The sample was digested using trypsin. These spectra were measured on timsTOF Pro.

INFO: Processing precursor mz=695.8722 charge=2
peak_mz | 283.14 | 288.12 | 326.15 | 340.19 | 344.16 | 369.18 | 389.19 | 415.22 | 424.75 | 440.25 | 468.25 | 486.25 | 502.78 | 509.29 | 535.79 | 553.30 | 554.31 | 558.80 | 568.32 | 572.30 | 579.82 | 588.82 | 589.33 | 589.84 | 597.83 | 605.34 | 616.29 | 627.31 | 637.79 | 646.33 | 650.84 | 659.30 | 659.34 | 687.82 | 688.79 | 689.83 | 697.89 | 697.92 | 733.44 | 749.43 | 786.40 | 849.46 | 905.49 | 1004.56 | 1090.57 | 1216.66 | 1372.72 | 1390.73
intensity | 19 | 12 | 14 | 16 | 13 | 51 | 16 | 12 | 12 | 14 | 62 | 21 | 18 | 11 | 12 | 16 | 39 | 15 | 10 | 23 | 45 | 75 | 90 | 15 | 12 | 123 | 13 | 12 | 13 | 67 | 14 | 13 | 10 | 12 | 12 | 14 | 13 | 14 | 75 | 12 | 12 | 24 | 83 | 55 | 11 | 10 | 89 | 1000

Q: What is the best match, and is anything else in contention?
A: VDATVGDKPGYIR, confident, 99%

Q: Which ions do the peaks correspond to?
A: 1390.73 is precursor, 605.34 is y5, 905.49 is y8, 588.82 is y11^2, 733.44 is y6, 646.33 is y12^2, 468.25 is b5-H2O, 1004.56 is y9, 369.18 is b4-H2O, 579.82 is y11-H2O^2, 486.25 is b5, 502.78 is y9^2, 553.30 is y10^2, 786.40 is b8, 288.12 is int(DAT)

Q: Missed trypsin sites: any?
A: No missed cleavages.